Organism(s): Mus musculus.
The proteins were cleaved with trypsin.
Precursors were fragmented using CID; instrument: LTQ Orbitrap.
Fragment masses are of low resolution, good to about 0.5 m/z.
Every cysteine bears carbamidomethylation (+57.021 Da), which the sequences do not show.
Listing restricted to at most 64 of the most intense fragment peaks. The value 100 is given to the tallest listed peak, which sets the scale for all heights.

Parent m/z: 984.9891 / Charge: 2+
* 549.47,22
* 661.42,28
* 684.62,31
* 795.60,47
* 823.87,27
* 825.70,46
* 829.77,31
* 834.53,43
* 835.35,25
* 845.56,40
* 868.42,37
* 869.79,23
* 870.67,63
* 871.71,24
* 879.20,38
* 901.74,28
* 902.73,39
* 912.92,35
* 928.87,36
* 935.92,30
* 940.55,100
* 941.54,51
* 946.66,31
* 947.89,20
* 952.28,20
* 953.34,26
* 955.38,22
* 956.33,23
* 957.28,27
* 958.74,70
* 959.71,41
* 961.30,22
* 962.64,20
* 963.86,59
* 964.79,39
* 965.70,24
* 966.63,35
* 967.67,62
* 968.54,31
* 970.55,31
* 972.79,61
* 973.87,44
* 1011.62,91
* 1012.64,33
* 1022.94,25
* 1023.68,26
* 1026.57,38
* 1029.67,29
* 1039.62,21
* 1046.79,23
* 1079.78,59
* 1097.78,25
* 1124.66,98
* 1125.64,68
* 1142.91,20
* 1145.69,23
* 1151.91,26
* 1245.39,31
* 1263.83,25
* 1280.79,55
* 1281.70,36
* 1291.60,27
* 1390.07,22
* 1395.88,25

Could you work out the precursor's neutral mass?
By the relation M = (m/z − 1.00728) × 2, M is 1967.964 Da.

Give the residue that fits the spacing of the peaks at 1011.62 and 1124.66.
With a residue mass of 113.08, leucine or isoleucine (L/I) matches the gap of 113.04.

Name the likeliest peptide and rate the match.
VLVDM[Oxidation]DGVLADFEGGFLR
Confidence: very high

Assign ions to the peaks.
549.47 [y5], 661.42 [a6 or y6-NH3], 829.77 [y15(2+)], 845.56 [b8], 879.20 [y16(2+)], 940.55 [y8], 941.54 [y8 isotope], 958.74 [b9], 959.71 [b9 isotope], 1011.62 [y9], 1012.64 [y9 isotope], 1029.67 [b10], 1124.66 [y10], 1125.64 [y10 isotope], 1263.83 [y12-NH3 or a12], 1280.79 [y12], 1281.70 [y12 isotope], 1291.60 [b12], 1395.88 [y13]

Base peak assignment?
The ion at m/z 940.55 is y8, corresponding to the last 8 residues (DFEGGFLR), charge 1+.

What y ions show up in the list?
y5, y8, y9, y10, y12, y13, y15 and y16.

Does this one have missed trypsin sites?
Missed cleavages: none.

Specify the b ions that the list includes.
b8, b9, b10 and b12.